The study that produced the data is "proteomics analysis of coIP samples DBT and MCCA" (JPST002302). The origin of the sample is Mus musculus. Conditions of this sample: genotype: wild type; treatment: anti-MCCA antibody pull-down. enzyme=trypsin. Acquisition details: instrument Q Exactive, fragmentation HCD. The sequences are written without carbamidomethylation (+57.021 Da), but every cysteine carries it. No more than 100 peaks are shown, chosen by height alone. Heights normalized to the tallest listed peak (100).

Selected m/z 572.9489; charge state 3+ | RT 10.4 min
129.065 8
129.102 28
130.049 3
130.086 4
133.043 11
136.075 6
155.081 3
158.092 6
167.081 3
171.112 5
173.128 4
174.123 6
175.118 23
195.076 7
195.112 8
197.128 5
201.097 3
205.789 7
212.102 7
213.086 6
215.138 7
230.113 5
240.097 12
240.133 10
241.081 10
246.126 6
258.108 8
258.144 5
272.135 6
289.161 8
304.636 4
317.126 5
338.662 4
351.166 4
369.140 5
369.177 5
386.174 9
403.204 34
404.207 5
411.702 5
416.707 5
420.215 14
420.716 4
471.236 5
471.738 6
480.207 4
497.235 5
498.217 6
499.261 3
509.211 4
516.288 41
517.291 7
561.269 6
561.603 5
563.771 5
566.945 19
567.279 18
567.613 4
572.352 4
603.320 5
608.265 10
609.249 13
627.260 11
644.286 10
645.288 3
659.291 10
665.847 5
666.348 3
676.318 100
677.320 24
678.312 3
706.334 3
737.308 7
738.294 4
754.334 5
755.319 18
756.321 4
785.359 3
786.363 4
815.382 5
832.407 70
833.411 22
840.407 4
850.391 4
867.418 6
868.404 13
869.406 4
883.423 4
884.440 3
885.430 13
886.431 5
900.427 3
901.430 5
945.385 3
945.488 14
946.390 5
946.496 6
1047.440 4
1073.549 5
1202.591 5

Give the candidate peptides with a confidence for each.
QEEKEQIK[Formyl]CLNNR
Reliability: 0.90

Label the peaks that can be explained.
676.318 y5+, 832.407 y6+, 516.288 y4+, 403.204 y3+, 677.320 y5+ iso1, 175.118 y1+, 833.411 y6+ iso1, 566.945 parent-H2O+++, 567.279 parent-H2O+++ iso1, 755.319 b6-NH3+, 945.488 y7+, 868.404 b7-NH3+, 885.430 b7+, 240.097 b2-H2O+, 627.260 b5-NH3+, 133.043 immonium C(cam), 241.081 b2-NH3+, 644.286 b5+, 659.291 y5-NH3+, 240.133 internal EK-H2O, 386.174 y3-NH3+, 289.161 y2+, 258.108 b2+, 517.291 y4+ iso1, 946.496 y7+ iso1, 272.135 y2-NH3+, 498.217 b4-NH3+, 158.092 y1-NH3+, 867.418 b7-H2O+, 1073.549 y8+, 369.140 b3-H2O+, 754.334 b6-H2O+, 230.113 a2+, 497.235 b4-H2O+, 317.126 internal K[Formyl]C, 665.847 y10++, 258.144 internal EK, 1202.591 y9+, 404.207 y3+ iso1, 815.382 y6-NH3+, 886.431 b7+ iso1, 416.707 y6++, 756.321 b6-NH3+ iso1, 869.406 b7-NH3+ iso1, 567.613 parent-H2O+++ iso2, 338.662 y5++, 499.261 y4-NH3+, 706.334 b11-NH3++, 666.348 y10++ iso1, 645.288 b5+ iso1

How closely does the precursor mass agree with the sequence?
Error in ppm: -0.7 (calculated m/z 572.9493).

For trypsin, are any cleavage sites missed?
Cleavage did not occur after K4; the total is 1.